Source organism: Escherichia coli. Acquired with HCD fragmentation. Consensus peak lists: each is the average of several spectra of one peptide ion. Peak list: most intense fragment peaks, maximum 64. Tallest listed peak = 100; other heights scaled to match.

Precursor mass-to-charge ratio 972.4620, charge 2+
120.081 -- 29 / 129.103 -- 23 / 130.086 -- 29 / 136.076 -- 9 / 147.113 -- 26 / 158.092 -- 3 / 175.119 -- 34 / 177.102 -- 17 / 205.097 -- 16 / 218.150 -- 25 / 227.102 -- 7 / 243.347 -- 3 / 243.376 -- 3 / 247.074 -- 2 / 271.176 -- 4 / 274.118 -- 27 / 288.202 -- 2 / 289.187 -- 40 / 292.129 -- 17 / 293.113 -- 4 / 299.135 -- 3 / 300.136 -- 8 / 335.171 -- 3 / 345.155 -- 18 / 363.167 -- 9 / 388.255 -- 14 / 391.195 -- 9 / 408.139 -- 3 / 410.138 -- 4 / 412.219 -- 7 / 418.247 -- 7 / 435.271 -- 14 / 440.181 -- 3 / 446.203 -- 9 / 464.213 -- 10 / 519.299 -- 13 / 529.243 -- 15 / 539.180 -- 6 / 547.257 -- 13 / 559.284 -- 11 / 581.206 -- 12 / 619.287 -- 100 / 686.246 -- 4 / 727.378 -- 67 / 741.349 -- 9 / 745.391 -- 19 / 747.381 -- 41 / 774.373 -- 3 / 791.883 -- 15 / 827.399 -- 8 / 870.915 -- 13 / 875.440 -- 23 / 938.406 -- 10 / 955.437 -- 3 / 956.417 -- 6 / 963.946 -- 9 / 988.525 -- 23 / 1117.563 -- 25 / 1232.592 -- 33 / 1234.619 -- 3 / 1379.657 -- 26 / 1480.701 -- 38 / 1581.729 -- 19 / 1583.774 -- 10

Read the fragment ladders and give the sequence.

The precursor m/z of 972.4620 at charge 2+ translates to a neutral mass of 1942.909 Da.

y-ion series, C-terminus onward, starting at 19.018 (water plus a proton):
y1 175.119: +156.101 = R
y3 391.195: +216.076 = possibly C + L/I, or D + T, or E + S
y5 619.287: +228.092 = possibly D + L/I, or E + V, or M + P, or N + N
y6 747.381: +128.094 = K
y7 875.440: +128.059 = Q
y8 988.525: +113.085 = L/I
y9 1117.563: +129.038 = E
y10 1232.592: +115.029 = D
y11 1379.657: +147.065 = F
y12 1480.701: +101.044 = T
Intact peptide (MH+) less the final y ion: 463.22 = an open gap

The b-ion series, read from the N-terminus, with a start of 1.007 (one proton):
b2 205.097: +204.090 = possibly F + G
b3 292.129: +87.032 = S
b4 363.167: +71.038 = A
b5 464.213: +101.046 = T

Together the steps give [204.090]SATTFDELQK[228.092][216.076]R, with each open stretch written as its mass. Mass does not tell L from I, so L stands for either.

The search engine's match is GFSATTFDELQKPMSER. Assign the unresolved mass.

GF accounts for the 204.090 gap (calc. 204.090).
PM accounts for the 228.092 gap (calc. 228.093).
SE accounts for the 216.076 gap (calc. 216.075).
Peptide mass: 1942.909 Da (calculated).

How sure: 99%
Marked peaks: 120.081 (imm(F)), 158.092 (y1-NH3), 175.119 (y1), 177.102 (a2), 205.097 (b2), 274.118 (b3-H2O), 292.129 (b3), 335.171 (a4), 345.155 (b4-H2O), 363.167 (b4), 391.195 (y3), 446.203 (b5-H2O), 464.213 (b5), 547.257 (b6-H2O), 559.284 (y9^2), 619.287 (y5), 747.381 (y6), 875.440 (y7), 963.946 (prec-NH3^2), 988.525 (y8), 1117.563 (y9), 1232.592 (y10), 1379.657 (y11), 1480.701 (y12)